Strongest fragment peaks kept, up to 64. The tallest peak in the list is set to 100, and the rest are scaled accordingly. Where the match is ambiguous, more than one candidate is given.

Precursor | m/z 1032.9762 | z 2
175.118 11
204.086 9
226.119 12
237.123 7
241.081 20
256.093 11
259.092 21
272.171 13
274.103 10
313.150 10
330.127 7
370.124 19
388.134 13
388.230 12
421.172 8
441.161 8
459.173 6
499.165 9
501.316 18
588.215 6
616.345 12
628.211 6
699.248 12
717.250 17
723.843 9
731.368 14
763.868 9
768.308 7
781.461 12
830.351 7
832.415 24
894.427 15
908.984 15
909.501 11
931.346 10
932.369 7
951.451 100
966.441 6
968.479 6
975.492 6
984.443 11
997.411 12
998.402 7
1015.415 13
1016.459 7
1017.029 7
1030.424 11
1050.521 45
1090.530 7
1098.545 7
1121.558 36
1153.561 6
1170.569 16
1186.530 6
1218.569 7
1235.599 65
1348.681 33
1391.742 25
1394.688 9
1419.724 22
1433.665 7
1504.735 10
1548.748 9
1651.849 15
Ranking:
  EEEEEALNAVGYDDIGGVR: 0.99
Monoisotopic mass: 2063.9284 Da
Precursor error: +4.6 ppm
Share of listed intensity explained: 61%
Backbone bonds with an ion: 15 of 18
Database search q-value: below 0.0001
Source protein: vesicle-fusing ATPase (A0A7M7G6V3)
Position in protein: 190-208
Precursor neutral mass: 2063.938 Da
Order not fixed by the main ion series: G16-V18
What each peak is: 175.12 is y1, 241.08 is b2-H2O, 259.09 is b2, 330.13 is EEA internal, 370.12 is b3-H2O, 388.13 is b3, 388.23 is y4, 459.17 is EEEA internal, 499.17 is b4-H2O, 501.32 is y5, 616.35 is y6, 628.21 is b5-H2O, 699.25 is b6-H2O, 717.25 is b6, 731.37 is y7, 830.35 is b7, 894.43 is y8, 951.45 is y9, 997.41 is b9-H2O, 998.40 is b9-NH3, 1015.42 is b9, 1050.52 is y10, 1121.56 is y11, 1218.57 is y12-NH3, 1235.60 is y12, 1348.68 is y13, 1419.72 is y14, 1548.75 is y15

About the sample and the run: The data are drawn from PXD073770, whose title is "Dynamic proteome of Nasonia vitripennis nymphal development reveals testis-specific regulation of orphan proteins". The sample was obtained from Nasonia vitripennis. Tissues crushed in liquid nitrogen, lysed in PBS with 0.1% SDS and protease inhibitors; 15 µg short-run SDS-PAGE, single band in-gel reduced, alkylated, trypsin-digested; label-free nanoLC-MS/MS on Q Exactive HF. The enzyme used for digestion was trypsin. Tandem mass spectra were obtained on Q Exactive HF.